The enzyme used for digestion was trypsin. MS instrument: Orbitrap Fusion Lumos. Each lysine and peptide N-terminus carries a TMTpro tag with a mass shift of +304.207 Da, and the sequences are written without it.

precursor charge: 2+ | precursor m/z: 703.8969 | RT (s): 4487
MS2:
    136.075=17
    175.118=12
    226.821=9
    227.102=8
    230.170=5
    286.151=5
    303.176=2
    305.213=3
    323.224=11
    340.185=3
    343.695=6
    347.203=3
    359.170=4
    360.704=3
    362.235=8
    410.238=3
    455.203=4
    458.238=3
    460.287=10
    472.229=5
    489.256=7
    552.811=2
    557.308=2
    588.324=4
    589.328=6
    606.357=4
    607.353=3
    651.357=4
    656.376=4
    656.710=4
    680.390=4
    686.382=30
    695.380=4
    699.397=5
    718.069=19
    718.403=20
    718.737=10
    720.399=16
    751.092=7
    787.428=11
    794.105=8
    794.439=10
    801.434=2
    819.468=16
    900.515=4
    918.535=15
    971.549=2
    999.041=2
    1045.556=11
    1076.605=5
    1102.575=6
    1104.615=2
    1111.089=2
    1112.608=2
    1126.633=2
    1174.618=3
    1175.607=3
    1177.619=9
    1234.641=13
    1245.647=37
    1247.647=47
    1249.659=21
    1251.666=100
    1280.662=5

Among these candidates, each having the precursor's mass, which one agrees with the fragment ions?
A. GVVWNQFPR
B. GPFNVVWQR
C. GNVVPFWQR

Best fit: B
Ion matches (b and y): 3 for A, 12 for B and 7 for C.

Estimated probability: 0.99
Fragment annotation:
| m/z | ion |
|---|---|
| 175.12 | y1 |
| 303.18 | y2 |
| 489.26 | y3 |
| 588.32 | y4 |
| 801.43 | y6 |
| 1045.56 | y8 |
| 362.24 | b1 |
| 606.36 | b3 |
| 720.40 | b4 |
| 819.47 | b5 |
| 918.54 | b6 |
| 1104.62 | b7 |
| 286.15 | y2-NH3 |
| 472.23 | y3-NH3 |
| 695.38 | parent-NH3++ |
| 305.21 | tag ion |